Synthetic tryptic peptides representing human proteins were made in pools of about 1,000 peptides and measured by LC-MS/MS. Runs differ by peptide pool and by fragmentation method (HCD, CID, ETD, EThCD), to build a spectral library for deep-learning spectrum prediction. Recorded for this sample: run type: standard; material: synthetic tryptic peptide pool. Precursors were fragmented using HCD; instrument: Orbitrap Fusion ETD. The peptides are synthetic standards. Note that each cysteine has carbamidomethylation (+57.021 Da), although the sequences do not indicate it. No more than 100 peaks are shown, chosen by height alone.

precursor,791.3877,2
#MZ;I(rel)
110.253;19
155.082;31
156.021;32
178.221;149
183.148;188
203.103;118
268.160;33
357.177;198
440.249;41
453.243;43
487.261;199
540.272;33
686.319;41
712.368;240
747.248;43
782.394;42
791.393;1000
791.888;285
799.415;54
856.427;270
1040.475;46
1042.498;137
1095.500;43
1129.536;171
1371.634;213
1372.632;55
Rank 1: PLGGQSWGSPQPSRGA (prob. 0.90)
Mods: none | Matched intensity: 82% | Cleavages seen: 8 of 15
What each peak is: a2 183.148, b3 268.160, b5 453.243, y5 487.261, b6 540.272, y14++ 686.319, y7 712.368, precursor-H2O++ 782.394, precursor++ 791.393, precursor++ iso1 791.888, y8 799.415, y9 856.427, y10 1042.498, b11 1095.500, y11 1129.536, y14 1371.634, y14 iso1 1372.632